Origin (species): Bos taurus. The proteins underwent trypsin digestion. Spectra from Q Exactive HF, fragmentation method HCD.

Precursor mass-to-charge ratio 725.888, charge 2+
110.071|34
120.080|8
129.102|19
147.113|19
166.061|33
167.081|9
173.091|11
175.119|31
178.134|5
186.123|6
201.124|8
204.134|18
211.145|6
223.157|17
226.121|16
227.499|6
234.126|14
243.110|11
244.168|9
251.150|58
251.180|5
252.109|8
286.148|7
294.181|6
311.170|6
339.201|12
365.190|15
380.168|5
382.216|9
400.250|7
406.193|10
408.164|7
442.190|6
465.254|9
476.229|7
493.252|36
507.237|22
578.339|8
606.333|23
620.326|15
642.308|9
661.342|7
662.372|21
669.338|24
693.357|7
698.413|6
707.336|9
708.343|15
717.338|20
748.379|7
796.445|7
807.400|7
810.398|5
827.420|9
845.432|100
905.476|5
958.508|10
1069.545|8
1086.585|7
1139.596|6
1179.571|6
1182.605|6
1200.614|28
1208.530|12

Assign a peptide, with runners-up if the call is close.
* IHNQIPQITSDGK [very high, 99%]

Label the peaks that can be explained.
845.432 → y8
251.150 → b2
493.252 → b4
110.071 → H immonium
1200.614 → y11
669.338 → y12++
606.333 → b5
507.237 → y5
129.102 → y1-H2O
147.113 → y1
204.134 → y2
223.157 → a2
365.190 → b3
620.326 → y6
339.201 → int. QIP
406.193 → y4
958.508 → y9
827.420 → y8-H2O
642.308 → int. PQITSD
465.254 → a4
252.109 → int. HN
1069.545 → y10-NH3
578.339 → a5
748.379 → y7
1086.585 → y10
476.229 → b4-NH3
186.123 → y2-H2O
1182.605 → y11-H2O
211.145 → int. IP
380.168 → int. HNQ

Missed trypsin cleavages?
No.